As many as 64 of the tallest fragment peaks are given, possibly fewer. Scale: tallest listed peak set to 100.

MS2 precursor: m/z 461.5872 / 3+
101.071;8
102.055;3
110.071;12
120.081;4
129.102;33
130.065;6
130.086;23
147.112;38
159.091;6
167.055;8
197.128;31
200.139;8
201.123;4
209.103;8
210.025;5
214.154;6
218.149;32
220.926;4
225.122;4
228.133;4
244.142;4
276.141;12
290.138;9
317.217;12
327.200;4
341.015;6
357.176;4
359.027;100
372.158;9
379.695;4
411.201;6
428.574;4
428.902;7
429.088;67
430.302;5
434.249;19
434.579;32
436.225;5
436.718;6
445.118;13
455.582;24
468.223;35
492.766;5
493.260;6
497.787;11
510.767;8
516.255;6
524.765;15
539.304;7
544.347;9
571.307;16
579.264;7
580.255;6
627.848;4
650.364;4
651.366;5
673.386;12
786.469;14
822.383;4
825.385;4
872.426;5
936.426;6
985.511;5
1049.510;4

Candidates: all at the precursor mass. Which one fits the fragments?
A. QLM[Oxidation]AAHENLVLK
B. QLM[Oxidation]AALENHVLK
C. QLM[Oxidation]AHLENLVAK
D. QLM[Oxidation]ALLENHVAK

C, which is QLM[Oxidation]AHLENLVAK.

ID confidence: 0.99
Fragment assignments: y1 +K (147.11); y2 +A (218.15); y3 +V (317.22); y4 +L (430.30); y5 +N (544.35); y6 +E (673.39); y7 +L (786.47); y9(2+) +AH (497.79); y10(2+) +M[Oxidation] (571.31); y11(2+) +L (627.85); y1-H2O (129.10); y1-NH3 (130.09); y2-H2O (200.14); y2-NH3 (201.12); y10-CH4SO(2+) (539.30); b2-NH3 (225.12); b3-NH3 (372.16); b5-H2O (579.26); b5-NH3 (580.26); b5-H2O(2+) (290.14); b7-NH3 (822.38); b7-H2O(2+) (411.20); b8-NH3 (936.43); b8-H2O(2+) (468.22); b9-NH3 (1049.51); b9-H2O(2+) (524.77); a1 (101.07); a2 (214.15); p-H2O(3+) (455.58); AH internal (209.10); NL internal (228.13); NLV internal (327.20); LEN internal (357.18); immonium E (102.06); immonium H (110.07)